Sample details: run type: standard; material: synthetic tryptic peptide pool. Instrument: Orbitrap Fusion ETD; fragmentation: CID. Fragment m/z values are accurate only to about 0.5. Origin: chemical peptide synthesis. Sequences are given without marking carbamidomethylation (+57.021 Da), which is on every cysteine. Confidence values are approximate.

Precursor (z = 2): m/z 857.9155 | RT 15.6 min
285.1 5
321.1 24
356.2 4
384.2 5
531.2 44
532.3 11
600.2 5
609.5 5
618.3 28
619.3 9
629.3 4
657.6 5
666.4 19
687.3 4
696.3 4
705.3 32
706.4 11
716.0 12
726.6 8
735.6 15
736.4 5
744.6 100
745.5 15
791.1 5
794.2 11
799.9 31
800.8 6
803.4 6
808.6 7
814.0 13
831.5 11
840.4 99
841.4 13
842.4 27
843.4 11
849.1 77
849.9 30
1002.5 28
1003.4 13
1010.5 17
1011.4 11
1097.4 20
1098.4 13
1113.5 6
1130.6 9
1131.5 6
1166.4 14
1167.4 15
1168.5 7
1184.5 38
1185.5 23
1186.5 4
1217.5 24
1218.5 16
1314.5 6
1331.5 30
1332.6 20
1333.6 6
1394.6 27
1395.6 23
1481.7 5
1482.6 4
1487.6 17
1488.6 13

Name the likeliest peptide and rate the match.
VQGVNSQCHSSPISSK
ID confidence: 99%

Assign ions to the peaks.
* 321.1 = y3 +SSK
* 531.2 = y5 +PI
* 618.3 = y6 +S
* 705.3 = y7 +S
* 842.4 = y8 +H
* 1002.5 = y9 +C
* 1130.6 = y10 +Q
* 1217.5 = y11 +S
* 609.5 = y11++
* 1331.5 = y12 +N
* 666.4 = y12++
* 716.0 = y13++ +V
* 1487.6 = y14 +G
* 744.6 = y14++
* 808.6 = y15++ +Q
* 285.1 = b3 +VQG
* 384.2 = b4 +V
* 1010.5 = b9
* 1097.4 = b10 +S
* 1184.5 = b11 +S
* 1394.6 = b13 +PI
* 1481.7 = b14 +S
* 687.3 = y7-H2O
* 1113.5 = y10-NH3
* 1314.5 = y12-NH3
* 696.3 = b7-NH3
* 1166.4 = b11-H2O
* 1167.4 = b11-NH3
* 356.2 = a4
* 849.1 = precursor-H2O++
* 532.3 = y5 isotope
* 619.3 = y6 isotope
* 706.4 = y7 isotope
* 843.4 = y8 isotope
* 1003.4 = y9 isotope
* 1011.4 = b9 isotope
* 1098.4 = b10 isotope
* 1131.5 = y10 isotope
* 1168.5 = b11-NH3 isotope
* 1185.5 = b11 isotope
* 1218.5 = y11 isotope
* 1332.6 = y12 isotope
* 1395.6 = b13 isotope
* 1482.6 = b14 isotope
* 1488.6 = y14 isotope

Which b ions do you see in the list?
b3, b4, b9, b10, b11, b13 and b14.

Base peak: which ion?
m/z 744.6 is identified as y14++, representing the last 14 residues (GVNSQCHSSPISSK), charge 2+.